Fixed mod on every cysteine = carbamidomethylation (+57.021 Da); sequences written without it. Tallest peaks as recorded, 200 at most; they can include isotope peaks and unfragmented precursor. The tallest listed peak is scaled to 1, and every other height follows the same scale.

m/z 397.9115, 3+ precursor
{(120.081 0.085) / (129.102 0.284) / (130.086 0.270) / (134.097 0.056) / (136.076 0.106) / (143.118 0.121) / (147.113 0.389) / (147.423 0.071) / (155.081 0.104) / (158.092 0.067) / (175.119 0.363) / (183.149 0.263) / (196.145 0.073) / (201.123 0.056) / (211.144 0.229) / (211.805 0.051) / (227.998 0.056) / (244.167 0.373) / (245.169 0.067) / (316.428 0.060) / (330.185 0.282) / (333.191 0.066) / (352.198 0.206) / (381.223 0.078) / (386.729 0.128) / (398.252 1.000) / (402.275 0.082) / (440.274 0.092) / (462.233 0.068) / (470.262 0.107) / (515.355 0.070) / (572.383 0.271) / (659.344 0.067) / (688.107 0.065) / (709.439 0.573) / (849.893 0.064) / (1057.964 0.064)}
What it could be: {"QALGIHGLLAAK": "99%"}
Molecular formula: C54H94N16O14
Explained intensity: 42%
Peak annotations:
129.102 y1-H2O
130.086 y1-NH3
147.113 y1
201.123 y2-NH3
330.185 b7-H2O(2+)
352.198 b4-H2O
386.729 b8-H2O(2+)
402.275 y4
440.274 y9(2+)
515.355 y5
572.383 y6
709.439 y7

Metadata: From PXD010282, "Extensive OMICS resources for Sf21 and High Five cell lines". The study's record names Spodoptera frugiperda and Trichoplusia ni. Experimental condition: strain: High Five; material: cells; extract: tryptic peptides, high pH reversed-phase prefractionated; method: MaxQuant Andromeda peak list, HCD FTMS. The proteins were cleaved with trypsin. Peaks come from MaxQuant's processed lists, in which most multiply charged fragments are given as 1+.